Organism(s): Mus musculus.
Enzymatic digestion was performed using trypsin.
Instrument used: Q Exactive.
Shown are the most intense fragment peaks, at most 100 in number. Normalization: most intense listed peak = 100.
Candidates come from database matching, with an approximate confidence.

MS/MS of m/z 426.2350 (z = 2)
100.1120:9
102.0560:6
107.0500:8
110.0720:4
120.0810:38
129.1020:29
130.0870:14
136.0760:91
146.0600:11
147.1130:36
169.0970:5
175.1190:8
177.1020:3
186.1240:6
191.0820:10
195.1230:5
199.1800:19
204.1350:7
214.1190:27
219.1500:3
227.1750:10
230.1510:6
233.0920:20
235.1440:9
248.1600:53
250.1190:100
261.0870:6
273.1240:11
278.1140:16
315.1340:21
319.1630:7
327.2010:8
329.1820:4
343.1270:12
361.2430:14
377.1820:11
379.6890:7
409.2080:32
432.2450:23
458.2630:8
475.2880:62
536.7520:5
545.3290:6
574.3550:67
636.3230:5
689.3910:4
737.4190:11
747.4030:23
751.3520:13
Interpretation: NYVNITK 0.99
Modifications: none; Molecular formula: C38H62N10O12; Monoisotopic mass: 850.4549 Da; Precursor error: +0.7 ppm; Explained intensity: 62%; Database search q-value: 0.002; Protein: Potassium voltage-gated channel subfamily A member 2 (Kcna2, P63141); Position in protein: 488-494; Organism: Mus musculus
Peak assignments: 147.1130 -> y1 | 248.1600 -> y2 | 361.2430 -> y3 | 475.2880 -> y4 | 574.3550 -> y5 | 737.4190 -> y6 | 278.1140 -> b2 | 377.1820 -> b3 | 129.1020 -> y1-H2O | 130.0870 -> y1-NH3 | 230.1510 -> y2-H2O | 458.2630 -> y4-NH3 | 261.0870 -> b2-NH3 | 250.1190 -> a2 | 186.1240 -> int. VN-CO | 214.1190 -> int. VN | 327.2010 -> int. VNI | 329.1820 -> int. NIT | 136.0760 -> immonium Y